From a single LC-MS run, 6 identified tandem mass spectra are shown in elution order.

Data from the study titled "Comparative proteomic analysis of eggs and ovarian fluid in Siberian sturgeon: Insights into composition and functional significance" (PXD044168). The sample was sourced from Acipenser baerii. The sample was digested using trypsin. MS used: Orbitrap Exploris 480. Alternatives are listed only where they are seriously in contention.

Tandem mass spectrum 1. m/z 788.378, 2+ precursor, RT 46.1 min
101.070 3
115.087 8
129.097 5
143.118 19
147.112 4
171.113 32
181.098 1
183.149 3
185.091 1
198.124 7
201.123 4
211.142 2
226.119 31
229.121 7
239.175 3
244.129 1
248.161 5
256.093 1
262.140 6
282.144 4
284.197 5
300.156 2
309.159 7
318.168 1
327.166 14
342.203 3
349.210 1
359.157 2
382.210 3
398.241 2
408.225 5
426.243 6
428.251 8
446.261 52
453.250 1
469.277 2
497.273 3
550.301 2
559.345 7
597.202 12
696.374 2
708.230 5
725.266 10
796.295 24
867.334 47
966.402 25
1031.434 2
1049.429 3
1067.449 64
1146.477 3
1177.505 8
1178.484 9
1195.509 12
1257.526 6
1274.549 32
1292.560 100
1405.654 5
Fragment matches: y1 147.112; y2 262.140; y5 597.202; y6 725.266; y7 796.295; y8 867.334; y9 966.402; y10 1067.449; y11 1195.509; y12 1292.560; y13 1405.654; b2 171.113; b3 284.197; y2-18 244.129; y6-17 708.230; y10-18 1049.429; y11-18 1177.505; y11-17 1178.484; y12-18 1274.549; a2 143.118; internal-LP-28 183.149; internal-PQ-28 198.124; internal-TV 201.123; internal-LP 211.142; internal-PQ 226.119; internal-PQT 327.166; internal-PQTVA 497.273; imm Q 101.070
Best candidate: AVLPQTVAAQC(mmts)GEDK
Match probability: 99%
Measured neutral mass: 1574.741 Da

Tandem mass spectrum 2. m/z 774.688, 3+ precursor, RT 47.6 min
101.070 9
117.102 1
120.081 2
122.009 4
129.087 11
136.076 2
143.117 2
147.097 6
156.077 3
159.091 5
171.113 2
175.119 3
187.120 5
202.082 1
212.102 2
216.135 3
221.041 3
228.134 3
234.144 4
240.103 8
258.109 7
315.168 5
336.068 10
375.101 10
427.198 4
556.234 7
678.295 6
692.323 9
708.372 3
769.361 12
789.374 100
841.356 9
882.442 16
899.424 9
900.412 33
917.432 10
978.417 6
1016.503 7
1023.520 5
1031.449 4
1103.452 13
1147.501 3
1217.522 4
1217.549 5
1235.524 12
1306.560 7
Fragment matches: y2 234.144; y6 692.323; y7 789.374; y8 917.432; y9 1016.503; b2 258.109; b10 1235.524; b11 1306.560; y2-18 216.135; y8-18 899.424; y8-17 900.412; b6-18 769.361; b7-18 882.442; b8-18 1031.449; b10-18 1217.522; internal-AV-28 143.117; internal-AV 171.113; internal-SN 202.082; internal-C(mmts)A 221.041; internal-VQ 228.134; internal-C(mmts)AD 336.068; internal-PSNQE 556.234; imm Q 101.070; imm W 159.091
Best candidate: EQSKWQIC(mmts)ADAVQPSNQESK
Match probability: 90%
Measured neutral mass: 2321.042 Da

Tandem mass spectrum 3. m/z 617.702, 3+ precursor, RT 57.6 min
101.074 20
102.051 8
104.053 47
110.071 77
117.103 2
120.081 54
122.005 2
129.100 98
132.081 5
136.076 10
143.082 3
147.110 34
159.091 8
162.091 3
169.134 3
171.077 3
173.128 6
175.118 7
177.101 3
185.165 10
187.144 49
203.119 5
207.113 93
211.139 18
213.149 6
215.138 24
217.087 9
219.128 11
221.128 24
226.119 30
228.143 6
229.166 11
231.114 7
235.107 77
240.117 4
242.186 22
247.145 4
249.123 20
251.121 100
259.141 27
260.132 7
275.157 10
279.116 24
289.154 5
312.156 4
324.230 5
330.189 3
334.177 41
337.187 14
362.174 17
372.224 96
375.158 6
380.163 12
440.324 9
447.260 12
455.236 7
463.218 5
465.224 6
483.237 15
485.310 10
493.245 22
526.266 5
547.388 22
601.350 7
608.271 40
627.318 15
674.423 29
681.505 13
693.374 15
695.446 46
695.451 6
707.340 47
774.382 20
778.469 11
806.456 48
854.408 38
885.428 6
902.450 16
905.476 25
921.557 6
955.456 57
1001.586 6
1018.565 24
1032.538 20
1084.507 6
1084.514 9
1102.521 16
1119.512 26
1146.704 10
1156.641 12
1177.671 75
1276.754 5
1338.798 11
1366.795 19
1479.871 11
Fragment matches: y3 372.224; y4 485.310; y6 695.446; y10 1177.671; y11 1276.754; b2 235.107; b3 334.177; b4 447.260; b6 674.423; b10 1156.641; b12 1366.795; b13 1479.871; b9-18 1001.586; a2 207.113; a12 1338.798; internal-PLI 324.230; internal-VLKV 440.324; internal-PFTH 483.237; internal-PFTHPL 693.374; imm H 110.071; imm F 120.081
Best candidate: SFVLKVPFTHPLIPQK
Match probability: 99%
Measured neutral mass: 1850.084 Da

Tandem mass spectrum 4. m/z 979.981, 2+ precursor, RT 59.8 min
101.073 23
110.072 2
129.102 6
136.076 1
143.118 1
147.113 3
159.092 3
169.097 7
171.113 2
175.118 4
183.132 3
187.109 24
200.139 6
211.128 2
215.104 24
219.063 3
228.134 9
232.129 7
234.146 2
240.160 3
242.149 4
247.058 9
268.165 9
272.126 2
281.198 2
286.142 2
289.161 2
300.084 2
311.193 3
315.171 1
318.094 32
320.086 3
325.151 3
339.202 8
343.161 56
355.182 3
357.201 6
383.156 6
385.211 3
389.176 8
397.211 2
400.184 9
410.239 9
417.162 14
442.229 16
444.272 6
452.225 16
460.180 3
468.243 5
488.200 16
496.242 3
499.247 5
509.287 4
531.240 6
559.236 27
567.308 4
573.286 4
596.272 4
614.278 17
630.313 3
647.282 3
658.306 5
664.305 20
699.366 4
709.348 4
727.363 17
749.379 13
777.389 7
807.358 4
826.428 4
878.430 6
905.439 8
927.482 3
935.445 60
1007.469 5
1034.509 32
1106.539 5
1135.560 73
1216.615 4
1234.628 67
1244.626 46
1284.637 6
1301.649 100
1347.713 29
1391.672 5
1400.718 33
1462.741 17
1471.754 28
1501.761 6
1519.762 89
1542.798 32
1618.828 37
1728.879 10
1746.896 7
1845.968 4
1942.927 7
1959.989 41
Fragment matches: y1 175.118; y2 289.161; y3 452.225; y5 664.305; y6 777.389; y7 905.439; y10 1244.626; y11 1301.649; y12 1400.718; y13 1471.754; y14 1542.798; b2 247.058; b3 318.094; b4 417.162; b5 488.200; b6 559.236; b7 658.306; y5-17 647.282; b3-18 300.084; a2 219.063; a6 531.240; a7 630.313; internal-AVG 228.134; internal-AVA 242.149; internal-PAV 268.165; internal-QLP 339.202; internal-GPIE 397.211; internal-PAVAA 410.239; internal-PIEQ 468.243; imm Y 136.076
Best candidate: C(mmts)PAVAAVGPIEQLPDYNR
Match probability: 99%
Measured neutral mass: 1957.947 Da

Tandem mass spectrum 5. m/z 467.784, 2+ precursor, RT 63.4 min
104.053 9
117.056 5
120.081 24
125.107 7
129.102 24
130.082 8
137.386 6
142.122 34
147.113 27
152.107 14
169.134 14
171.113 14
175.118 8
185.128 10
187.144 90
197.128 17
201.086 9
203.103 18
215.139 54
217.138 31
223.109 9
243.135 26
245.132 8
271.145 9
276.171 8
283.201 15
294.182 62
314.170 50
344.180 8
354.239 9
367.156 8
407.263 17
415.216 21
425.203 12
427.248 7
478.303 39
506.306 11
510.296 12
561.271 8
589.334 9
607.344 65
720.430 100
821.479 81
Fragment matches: y1 147.113; y2 294.182; y3 407.263; y4 478.303; y5 607.344; y6 720.430; y7 821.479; b2 215.139; y1-18 129.102; y2-18 276.171; y5-18 589.334; b2-18 197.128; b5-18 510.296; a2 187.144; internal-AI 185.128; internal-EA 201.086; internal-IE 243.135; internal-IEA 314.170; internal-TIE 344.180; internal-TIEA 415.216; imm F 120.081
Best candidate: LTIEAIFK
Match probability: 99%
Measured neutral mass: 933.553 Da

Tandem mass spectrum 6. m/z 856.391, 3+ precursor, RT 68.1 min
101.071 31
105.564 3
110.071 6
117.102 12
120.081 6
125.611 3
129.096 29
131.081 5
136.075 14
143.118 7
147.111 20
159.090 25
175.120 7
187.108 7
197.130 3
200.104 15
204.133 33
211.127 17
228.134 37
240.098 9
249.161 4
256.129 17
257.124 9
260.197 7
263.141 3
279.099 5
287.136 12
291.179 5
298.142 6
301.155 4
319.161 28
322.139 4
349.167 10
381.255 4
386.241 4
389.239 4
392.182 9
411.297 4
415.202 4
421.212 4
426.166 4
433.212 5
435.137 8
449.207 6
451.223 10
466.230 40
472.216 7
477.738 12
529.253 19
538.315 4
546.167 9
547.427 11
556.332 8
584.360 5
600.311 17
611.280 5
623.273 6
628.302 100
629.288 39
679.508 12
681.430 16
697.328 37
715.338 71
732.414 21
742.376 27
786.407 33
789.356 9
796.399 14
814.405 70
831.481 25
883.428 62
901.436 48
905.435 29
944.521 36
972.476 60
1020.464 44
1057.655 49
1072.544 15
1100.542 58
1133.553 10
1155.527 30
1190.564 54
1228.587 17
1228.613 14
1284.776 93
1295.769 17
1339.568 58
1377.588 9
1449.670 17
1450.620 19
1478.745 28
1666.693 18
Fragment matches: y1 147.111; y2 204.133; y3 319.161; y4 466.230; y5 629.288; y6 742.376; y7 905.435; y8 1020.464; y9 1133.553; y10 1190.564; y11 1339.568; y14 1666.693; b4 472.216; b6 628.302; b7 715.338; b8 814.405; b9 901.436; b9^2 451.223; b10 972.476; b11 1100.542; b12 1228.587; b13 1377.588; y2-17 187.108; y3-18 301.155; y4-17 449.207; y12-17 1450.620; y13-18^2 789.356; b6-17 611.280; b7-18 697.328; b7-18^2 349.167; b8-18 796.399; b9-18 883.428; b10-18^2 477.738; a6 600.311; a8 786.407; a11 1072.544; internal-AQ 200.104; internal-QQ 257.124; internal-DY 279.099; internal-SAQ 287.136; internal-LDY 392.182; internal-YFD 426.166; internal-C(mmts)GLD 435.137; imm Q 101.071; imm F 120.081; imm Y 136.075
Best candidate: RADEGVSVSAQQC(mmts)GLDYLYFDGK
Match probability: 99%
Measured neutral mass: 2566.151 Da